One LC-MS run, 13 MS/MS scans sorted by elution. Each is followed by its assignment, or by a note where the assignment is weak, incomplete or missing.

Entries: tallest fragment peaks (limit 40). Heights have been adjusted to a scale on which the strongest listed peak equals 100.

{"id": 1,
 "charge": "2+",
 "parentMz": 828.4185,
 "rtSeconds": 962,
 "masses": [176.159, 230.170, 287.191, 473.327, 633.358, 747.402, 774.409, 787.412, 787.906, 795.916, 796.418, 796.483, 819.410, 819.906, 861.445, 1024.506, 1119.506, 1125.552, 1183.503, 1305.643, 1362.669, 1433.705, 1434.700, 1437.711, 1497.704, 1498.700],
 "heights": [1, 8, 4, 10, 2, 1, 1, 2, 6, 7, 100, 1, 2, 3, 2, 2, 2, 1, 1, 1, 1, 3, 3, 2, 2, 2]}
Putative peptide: [TMT6plex]-GPM[Oxidation]TYNNC[Carbamidomethyl]PK[TMT6plex] (0.99)
Modified residues: a TMT 6/10/11-plex tag on the N-terminus, oxidation on M3, carbamidomethylation on C8 and a TMT 6/10/11-plex tag on K10
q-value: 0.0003
From protein: cytochrome-c3 hydrogenase (DQK91_07030, A0A6P1ZIM3)
Species: Oceanidesulfovibrio marinus
Fragment ions: 230.17: intact tag; 287.19: b1; 473.33: y2; 633.36: y3; 747.40: y4; 796.42: precursor-64^2+; 819.41: precursor-18^2+; 819.91: precursor-17^2+; 861.45: y5; 1024.51: y6; 1119.51: b8-64; 1125.55: y7; 1183.50: b8; 1305.64: y9-64

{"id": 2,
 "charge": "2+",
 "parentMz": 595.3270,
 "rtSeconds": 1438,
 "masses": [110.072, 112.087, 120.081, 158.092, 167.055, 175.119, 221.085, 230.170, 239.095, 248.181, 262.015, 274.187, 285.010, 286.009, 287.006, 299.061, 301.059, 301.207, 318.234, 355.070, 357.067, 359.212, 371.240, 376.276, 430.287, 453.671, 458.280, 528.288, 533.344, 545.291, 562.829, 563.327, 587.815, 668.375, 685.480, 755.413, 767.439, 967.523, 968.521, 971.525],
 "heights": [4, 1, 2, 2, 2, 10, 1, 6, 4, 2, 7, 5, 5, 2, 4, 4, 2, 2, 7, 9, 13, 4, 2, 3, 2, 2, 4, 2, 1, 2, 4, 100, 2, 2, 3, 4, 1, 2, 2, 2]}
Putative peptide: [TMT6plex]-EVPAELM[Oxidation]R (0.90)
Modified residues: a TMT 6/10/11-plex tag on the N-terminus and oxidation on M7
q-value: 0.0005
Fragment ions: 112.09: Imm-R-17; 158.09: y1-17; 175.12: y1; 230.17: intact tag; 359.21: b1; 371.24: y3-64; 430.29: a2; 458.28: b2; 563.33: precursor-64^2+; 668.38: y6-64; 755.41: b5; 767.44: y7-64

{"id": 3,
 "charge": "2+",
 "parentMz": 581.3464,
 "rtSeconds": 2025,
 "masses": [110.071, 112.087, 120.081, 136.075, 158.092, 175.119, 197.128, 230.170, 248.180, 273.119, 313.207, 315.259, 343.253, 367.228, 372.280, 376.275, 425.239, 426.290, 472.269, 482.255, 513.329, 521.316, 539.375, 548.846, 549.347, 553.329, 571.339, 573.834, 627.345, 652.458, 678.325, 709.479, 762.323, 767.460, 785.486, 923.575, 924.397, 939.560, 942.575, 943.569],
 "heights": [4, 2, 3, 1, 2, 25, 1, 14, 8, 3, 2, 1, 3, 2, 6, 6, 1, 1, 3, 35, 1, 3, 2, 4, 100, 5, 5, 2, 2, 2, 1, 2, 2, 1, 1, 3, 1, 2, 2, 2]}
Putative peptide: [TMT6plex]-M[Oxidation]IILGVDR (0.90)
Modified residues: a TMT 6/10/11-plex tag on the N-terminus and oxidation on M1
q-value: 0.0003
From protein: Glucosylglycerol-phosphate synthase (DQK91_06825, A0A6P1ZLR7)
Species: Oceanidesulfovibrio marinus
Fragment ions: 112.09: Imm-R-17; 158.09: y1-17; 175.12: y1; 230.17: intact tag; 273.12: y2-17; 426.29: b2-64; 539.38: b3-64; 549.35: precursor-64^2+; 652.46: b4-64; 709.48: b5-64; 785.49: y7; 923.58: b7-64

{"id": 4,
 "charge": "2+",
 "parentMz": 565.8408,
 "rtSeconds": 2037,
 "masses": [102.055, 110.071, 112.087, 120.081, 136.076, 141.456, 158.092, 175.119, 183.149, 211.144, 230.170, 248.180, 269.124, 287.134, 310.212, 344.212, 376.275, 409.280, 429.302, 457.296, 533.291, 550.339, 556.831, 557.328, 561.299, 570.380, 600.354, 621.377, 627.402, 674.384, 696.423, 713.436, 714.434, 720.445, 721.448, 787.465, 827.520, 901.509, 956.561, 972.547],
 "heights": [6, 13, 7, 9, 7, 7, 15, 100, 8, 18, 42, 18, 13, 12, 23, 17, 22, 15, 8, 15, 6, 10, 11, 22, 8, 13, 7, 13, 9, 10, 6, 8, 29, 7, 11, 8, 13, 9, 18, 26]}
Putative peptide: [TMT6plex]-NLLGSIER (0.99)
Modified residues: a TMT 6/10/11-plex tag on the N-terminus
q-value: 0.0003
From protein: endopeptidase La (DQK91_03750, A0A6P1ZN64)
Species: Oceanidesulfovibrio marinus
Fragment ions: 102.06: Imm-E; 112.09: Imm-R-17; 158.09: y1-17; 175.12: y1; 230.17: intact tag; 287.13: y2-17; 344.21: b1; 429.30: a2; 457.30: b2; 556.83: precursor-18^2+; 557.33: precursor-17^2+; 561.30: y5; 570.38: b3; 627.40: b4; 674.38: y6; 696.42: b5-18; 714.43: b5; 787.47: y7; 827.52: b6; 956.56: b7

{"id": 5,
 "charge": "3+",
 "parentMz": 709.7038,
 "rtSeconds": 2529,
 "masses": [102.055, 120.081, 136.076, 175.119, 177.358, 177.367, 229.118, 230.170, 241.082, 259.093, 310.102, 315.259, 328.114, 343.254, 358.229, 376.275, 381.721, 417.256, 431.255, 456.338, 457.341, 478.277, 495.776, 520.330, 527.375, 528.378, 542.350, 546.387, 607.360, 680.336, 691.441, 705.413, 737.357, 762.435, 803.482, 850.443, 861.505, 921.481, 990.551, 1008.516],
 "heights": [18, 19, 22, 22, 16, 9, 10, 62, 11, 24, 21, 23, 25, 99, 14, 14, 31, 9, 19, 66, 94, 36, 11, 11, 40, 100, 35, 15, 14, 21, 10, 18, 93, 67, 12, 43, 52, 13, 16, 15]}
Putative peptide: [TMT6plex]-LAQYGVEESAIGSDGFVR (0.99)
Modified residues: a TMT 6/10/11-plex tag on the N-terminus
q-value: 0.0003
From protein: Lipoprotein (DQK91_13625, A0A6P1ZEJ6)
Species: Oceanidesulfovibrio marinus
Fragment ions: 102.06: Imm-E; 120.08: Imm-F; 136.08: Imm-Y; 175.12: y1; 229.12: int VE; 230.17: intact tag; 241.08: int EE-18; 259.09: int EE; 315.26: a1; 343.25: b1; 478.28: y4; 542.35: b3; 680.34: y6; 705.41: b4; 737.36: y7; 762.44: b5; 850.44: y8; 861.51: b6; 921.48: y9; 990.55: b7; 1008.52: y10

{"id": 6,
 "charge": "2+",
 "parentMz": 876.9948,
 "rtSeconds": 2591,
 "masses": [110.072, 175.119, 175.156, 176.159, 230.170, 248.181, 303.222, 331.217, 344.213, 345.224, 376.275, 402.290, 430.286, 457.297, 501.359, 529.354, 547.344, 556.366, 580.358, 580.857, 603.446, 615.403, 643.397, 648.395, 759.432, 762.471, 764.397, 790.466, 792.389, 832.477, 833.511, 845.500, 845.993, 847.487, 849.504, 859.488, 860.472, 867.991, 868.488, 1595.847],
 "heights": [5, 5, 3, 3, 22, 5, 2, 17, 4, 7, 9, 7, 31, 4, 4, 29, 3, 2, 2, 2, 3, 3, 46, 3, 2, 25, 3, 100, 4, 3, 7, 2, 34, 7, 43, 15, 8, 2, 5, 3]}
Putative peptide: [TMT6plex]-NLVETAHSLVDAVR (0.90)
Modified residues: a TMT 6/10/11-plex tag on the N-terminus
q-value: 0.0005
Fragment ions: 110.07: Imm-H; 175.12: y1; 230.17: intact tag; 344.21: b1; 345.22: y3; 457.30: b2; 556.37: b3; 759.43: y7; 867.99: precursor-18^2+; 868.49: precursor-17^2+

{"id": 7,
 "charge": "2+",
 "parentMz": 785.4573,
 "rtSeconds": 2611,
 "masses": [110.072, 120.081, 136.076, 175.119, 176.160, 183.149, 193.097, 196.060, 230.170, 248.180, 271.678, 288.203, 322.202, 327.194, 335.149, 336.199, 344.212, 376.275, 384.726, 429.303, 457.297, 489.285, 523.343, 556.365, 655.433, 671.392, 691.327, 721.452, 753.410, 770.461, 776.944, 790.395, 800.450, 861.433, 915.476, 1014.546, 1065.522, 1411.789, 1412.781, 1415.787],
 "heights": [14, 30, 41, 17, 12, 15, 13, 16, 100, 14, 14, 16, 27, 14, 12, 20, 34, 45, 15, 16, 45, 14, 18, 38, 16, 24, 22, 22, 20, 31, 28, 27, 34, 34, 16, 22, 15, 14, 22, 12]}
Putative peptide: [TMT6plex]-NLVVDNYFK[TMT6plex] (0.99)
Modified residues: a TMT 6/10/11-plex tag on the N-terminus and a TMT 6/10/11-plex tag on K9
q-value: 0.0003
From protein: Protein HflC (hflC, A0A6P1ZMA4)
Species: Oceanidesulfovibrio marinus
Fragment ions: 120.08: Imm-F; 136.08: Imm-Y; 230.17: intact tag; 344.21: b1; 376.28: y1; 429.30: a2; 457.30: b2; 523.34: y2; 556.37: b3; 655.43: b4; 770.46: b5; 776.94: precursor-17^2+; 800.45: y4; 915.48: y5; 1014.55: y6

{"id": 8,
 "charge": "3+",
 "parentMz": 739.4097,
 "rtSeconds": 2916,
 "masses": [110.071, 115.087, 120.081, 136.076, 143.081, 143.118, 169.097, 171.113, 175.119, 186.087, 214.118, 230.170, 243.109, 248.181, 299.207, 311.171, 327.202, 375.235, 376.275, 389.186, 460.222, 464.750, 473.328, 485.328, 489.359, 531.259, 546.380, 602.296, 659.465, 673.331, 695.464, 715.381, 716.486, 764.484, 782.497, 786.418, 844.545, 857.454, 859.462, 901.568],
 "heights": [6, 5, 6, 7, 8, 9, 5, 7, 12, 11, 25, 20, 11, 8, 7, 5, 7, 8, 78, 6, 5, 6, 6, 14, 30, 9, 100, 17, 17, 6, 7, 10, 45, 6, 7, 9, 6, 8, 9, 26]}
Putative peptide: [TMT6plex]-IAAPLSVM[Oxidation]DTLDQQITVR (0.90)
Modified residues: a TMT 6/10/11-plex tag on the N-terminus and oxidation on M8
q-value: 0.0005
From protein: Cyclophilin-like domain-containing protein (E8L03_03155, A0ABX6NCA6)
Species: Oceanidesulfovibrio marinus
Fragment ions: 175.12: y1; 230.17: intact tag; 375.24: y3; 485.33: b3; 695.46: b5; 764.48: b6-18; 782.50: b6; 859.46: y7

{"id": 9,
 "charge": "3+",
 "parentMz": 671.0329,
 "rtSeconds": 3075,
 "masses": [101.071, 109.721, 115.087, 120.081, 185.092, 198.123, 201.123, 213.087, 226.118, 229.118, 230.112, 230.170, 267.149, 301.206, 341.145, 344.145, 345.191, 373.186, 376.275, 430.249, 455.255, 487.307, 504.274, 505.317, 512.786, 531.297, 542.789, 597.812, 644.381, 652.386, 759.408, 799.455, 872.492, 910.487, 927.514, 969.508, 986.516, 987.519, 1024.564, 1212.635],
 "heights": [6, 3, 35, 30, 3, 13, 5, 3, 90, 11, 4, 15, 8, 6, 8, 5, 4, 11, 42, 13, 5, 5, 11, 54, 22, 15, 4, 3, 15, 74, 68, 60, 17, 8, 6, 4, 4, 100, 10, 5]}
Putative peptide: [TMT6plex]-AETLDIDPQFFEK[TMT6plex] (0.99)
Modified residues: a TMT 6/10/11-plex tag on the N-terminus and a TMT 6/10/11-plex tag on K13
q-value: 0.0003
From protein: Lon protease (lon, A0A6P1ZFG2)
Species: Oceanidesulfovibrio marinus
Fragment ions: 101.07: Imm-Q; 120.08: Imm-F; 185.09: int DP-28; 198.12: int PQ-28; 201.12: int LD-28; 213.09: int DP; 226.12: int PQ; 229.12: int LD; 230.17: intact tag; 301.21: b1; 341.15: int DPQ; 344.15: int DID; 373.19: int PQF; 376.28: y1; 430.25: b2; 455.26: y5-18^2+; 487.31: y2-18; 504.27: y6-17^2+; 505.32: y2; 512.79: y6^2+; 531.30: b3; 644.38: b4; 652.39: y3; 759.41: b5; 799.46: y4; 872.49: b6; 910.49: y5-17; 927.51: y5; 969.51: b7-18; 987.52: b7; 1024.56: y6; 1212.64: b9

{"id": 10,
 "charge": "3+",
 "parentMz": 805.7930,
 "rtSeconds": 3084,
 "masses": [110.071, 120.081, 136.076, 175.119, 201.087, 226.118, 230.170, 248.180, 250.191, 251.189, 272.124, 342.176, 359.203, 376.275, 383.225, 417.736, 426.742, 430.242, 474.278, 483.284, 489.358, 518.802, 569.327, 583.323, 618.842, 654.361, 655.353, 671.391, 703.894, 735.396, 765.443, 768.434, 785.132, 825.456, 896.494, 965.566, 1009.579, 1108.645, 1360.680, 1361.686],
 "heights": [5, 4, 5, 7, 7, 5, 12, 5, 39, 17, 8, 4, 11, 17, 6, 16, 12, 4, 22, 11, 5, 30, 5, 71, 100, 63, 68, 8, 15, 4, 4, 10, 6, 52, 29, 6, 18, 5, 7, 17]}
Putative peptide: [TMT6plex]-HVGELSLAEAAVLAGLPQAPSR (0.99)
Modified residues: a TMT 6/10/11-plex tag on the N-terminus
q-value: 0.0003
From protein: Penicillin-binding protein 1A (DQK91_19885, A0A6P1ZC20)
Species: Oceanidesulfovibrio marinus
Fragment ions: 110.07: Imm-H; 175.12: y1; 201.09: int AE; 226.12: int PQ; 230.17: intact tag; 272.12: int AEA; 342.18: y3-17; 359.20: y3; 383.23: b5^2+; 417.74: b6-18^2+; 426.74: b6^2+; 430.24: y4; 474.28: b7-18^2+; 483.28: b7^2+; 518.80: b8^2+; 583.32: b9^2+; 618.84: b10^2+; 654.36: b11^2+; 655.35: y6; 703.89: b12^2+; 765.44: b5; 768.43: y7; 825.46: y8; 896.49: y9; 965.57: b7; 1009.58: y10; 1108.65: y11

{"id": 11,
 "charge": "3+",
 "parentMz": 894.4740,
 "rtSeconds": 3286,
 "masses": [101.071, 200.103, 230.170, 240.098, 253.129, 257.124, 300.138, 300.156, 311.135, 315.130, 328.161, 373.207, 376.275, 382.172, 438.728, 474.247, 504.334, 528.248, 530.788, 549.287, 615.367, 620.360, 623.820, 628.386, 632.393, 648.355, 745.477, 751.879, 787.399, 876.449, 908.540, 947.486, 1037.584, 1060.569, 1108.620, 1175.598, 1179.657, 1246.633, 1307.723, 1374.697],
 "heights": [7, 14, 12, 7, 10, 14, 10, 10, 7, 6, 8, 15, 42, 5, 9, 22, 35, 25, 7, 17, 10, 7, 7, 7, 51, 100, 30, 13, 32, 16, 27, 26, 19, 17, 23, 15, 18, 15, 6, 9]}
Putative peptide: [TMT6plex]-DGFVPMALDAQQAAEYIQQK[TMT6plex] (0.99)
Modified residues: a TMT 6/10/11-plex tag on the N-terminus and a TMT 6/10/11-plex tag on K20
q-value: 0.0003
From protein: Tripartite tricarboxylate transporter substrate binding protein (DQK91_02530, A0A6P1ZLY3)
Species: Oceanidesulfovibrio marinus
Fragment ions: 101.07: Imm-Q; 200.10: int AQ; 230.17: intact tag; 257.12: int QQ; 300.14: int PMA; 300.16: int ALD; 315.13: int DAQ; 328.16: int AQQ; 376.28: y1; 504.33: y2; 528.25: int PMALD; 549.29: b3; 615.37: y3-17; 620.36: a4; 632.39: y3; 648.36: b4; 745.48: y4; 876.45: b6; 908.54: y5; 947.49: b7; 1037.58: y6; 1060.57: b8; 1108.62: y7; 1175.60: b9; 1179.66: y8; 1246.63: b10; 1307.72: y9; 1374.70: b11

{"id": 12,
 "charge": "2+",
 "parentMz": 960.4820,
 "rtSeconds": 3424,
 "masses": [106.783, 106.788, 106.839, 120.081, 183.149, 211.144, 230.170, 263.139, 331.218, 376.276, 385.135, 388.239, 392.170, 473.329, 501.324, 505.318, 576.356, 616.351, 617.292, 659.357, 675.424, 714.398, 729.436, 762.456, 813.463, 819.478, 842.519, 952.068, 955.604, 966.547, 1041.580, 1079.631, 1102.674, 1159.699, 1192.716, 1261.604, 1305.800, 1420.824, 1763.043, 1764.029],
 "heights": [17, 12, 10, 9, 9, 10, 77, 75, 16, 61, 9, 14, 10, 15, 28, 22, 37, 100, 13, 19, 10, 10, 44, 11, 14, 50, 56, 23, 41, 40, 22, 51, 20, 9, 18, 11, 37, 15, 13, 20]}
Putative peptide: [TMT6plex]-SNLDGFFYILEGC[Carbamidomethyl]R (0.60)
Fragment ions: 120.08: Imm-F; 230.17: intact tag; 392.17: y3; 659.36: b4; 1261.60: y10

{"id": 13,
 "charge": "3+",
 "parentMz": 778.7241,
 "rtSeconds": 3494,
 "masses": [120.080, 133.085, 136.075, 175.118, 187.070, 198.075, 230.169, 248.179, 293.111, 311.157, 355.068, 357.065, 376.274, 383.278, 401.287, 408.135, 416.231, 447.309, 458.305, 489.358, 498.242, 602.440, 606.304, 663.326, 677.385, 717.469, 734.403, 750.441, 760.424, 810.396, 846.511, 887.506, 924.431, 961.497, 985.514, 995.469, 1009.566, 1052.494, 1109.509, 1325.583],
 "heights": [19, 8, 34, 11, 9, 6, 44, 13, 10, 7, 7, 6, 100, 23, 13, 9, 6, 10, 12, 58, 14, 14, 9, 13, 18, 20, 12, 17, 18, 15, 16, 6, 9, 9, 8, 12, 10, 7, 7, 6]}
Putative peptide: [TMT6plex]-GDGFGFNAGSGEYEDLIK[TMT6plex] (0.99)
Modified residues: a TMT 6/10/11-plex tag on the N-terminus and a TMT 6/10/11-plex tag on K18
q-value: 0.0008
From protein: Chaperonin GroEL (groL, A0A6P1ZMB9)
Species: Oceanidesulfovibrio marinus
Fragment ions: 120.08: Imm-F; 136.08: Imm-Y; 187.07: int GE; 230.17: intact tag; 293.11: int EY; 376.27: y1; 408.14: int YED; 489.36: y2; 602.44: y3; 606.30: b4; 663.33: b5; 717.47: y4; 810.40: b6; 846.51: y5; 924.43: b7; 995.47: b8; 1009.57: y6; 1052.49: b9; 1325.58: b12

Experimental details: Sample source (organism): Oceanidesulfovibrio marinus. Conditions of this sample: run type: fraction series; strain: CS1; material: cells. Protease: trypsin. Fragment spectra were generated by HCD and measured on Q Exactive Plus.